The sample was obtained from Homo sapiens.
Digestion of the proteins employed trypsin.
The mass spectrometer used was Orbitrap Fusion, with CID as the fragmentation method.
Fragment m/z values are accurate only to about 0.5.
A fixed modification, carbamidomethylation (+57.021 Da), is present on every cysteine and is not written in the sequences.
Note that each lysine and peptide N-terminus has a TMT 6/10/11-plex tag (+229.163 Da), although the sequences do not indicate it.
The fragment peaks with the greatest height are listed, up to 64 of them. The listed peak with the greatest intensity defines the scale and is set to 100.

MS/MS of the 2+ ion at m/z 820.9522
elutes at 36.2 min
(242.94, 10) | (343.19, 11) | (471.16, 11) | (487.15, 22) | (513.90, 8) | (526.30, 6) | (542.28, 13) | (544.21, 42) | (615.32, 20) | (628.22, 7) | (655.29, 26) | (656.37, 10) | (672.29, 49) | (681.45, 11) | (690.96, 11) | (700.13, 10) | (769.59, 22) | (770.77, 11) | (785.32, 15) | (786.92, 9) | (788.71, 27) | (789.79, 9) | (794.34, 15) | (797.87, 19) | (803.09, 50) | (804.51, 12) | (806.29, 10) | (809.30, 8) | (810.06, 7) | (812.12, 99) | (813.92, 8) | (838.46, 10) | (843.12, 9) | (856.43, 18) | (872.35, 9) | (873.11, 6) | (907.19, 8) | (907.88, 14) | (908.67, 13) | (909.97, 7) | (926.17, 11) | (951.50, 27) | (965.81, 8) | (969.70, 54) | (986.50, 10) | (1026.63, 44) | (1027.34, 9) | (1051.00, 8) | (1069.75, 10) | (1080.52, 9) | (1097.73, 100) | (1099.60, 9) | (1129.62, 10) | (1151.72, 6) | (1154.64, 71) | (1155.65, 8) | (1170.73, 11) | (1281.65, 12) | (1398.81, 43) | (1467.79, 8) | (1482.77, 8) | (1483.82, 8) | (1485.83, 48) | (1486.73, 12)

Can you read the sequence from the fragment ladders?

Precursor (2+) at m/z 820.9522: neutral mass 1639.890 Da.

y series read C-terminus first; origin at water plus a proton (19.018):
y2 242.94: +223.92 = perhaps H + S (order unknown)
y4 487.15: +244.21 = perhaps D + E, or F + P, or L/I + M, or M(+15.99) + P (order unknown)
y5 544.21: +57.06 = G
y6 615.32: +71.11 = A
y7 672.29: +56.97 = G
y8 785.32: +113.03 = L/I
y9 872.35: +87.03 = S
y10 986.50: +114.15 = N
y11 1099.60: +113.10 = L/I
y12 1170.73: +71.13 = A
Intact peptide (MH+) less the final y ion: 470.17 = perhaps L/I + Q, after taking off the terminal +229.16 (order unknown)

b fragments, read from the N-terminus, starting with one proton (1.007):
b1 343.19: +342.18 = L/I with the terminal +229.16
b2 471.16: +127.97 = Q
b3 542.28: +71.12 = A
b4 655.29: +113.01 = L/I
b5 769.59: +114.30 = N
b6 856.43: +86.84 = S
b7 969.70: +113.27 = L/I
b8 1026.63: +56.93 = G
b9 1097.73: +71.10 = A
b10 1154.64: +56.91 = G
b12 1398.81: +244.17 = perhaps D + E, or F + P, or L/I + M, or M(+15.99) + P (order unknown)
b13 1485.83: +87.02 = S
Last b ion to MH+ minus water: 137.06 = H

From these steps alone: LQALNSLGAG(244.17 Da)SH. Read L as L or I.

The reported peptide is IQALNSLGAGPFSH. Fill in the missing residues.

PF weighs 244.121, for the gap of 244.17.
Whole peptide: calculated 1639.888 Da, measured 1639.890.

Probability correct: 99%
Annotated peaks: y2+ at 242.94, b1+ at 343.19, b2+ at 471.16, y4+ at 487.15, y5-H2O+ at 526.30, b3+ at 542.28, y5+ at 544.21, y6+ at 615.32, b4+ at 655.29, b4+ iso1 at 656.37, y7+ at 672.29, b5+ at 769.59, b5+ iso1 at 770.77, y8+ at 785.32, p-H2O++ at 812.12, b6-H2O+ at 838.46, b6+ at 856.43, y9+ at 872.35, b7-H2O+ at 951.50, b7+ at 969.70, y10+ at 986.50, b8+ at 1026.63, b9-NH3+ at 1080.52, b9+ at 1097.73, y11+ at 1099.60, b10+ at 1154.64, b10+ iso1 at 1155.65, y12+ at 1170.73, y13-NH3+ at 1281.65, b12+ at 1398.81, b13-H2O+ at 1467.79, b13+ at 1485.83, b13+ iso1 at 1486.73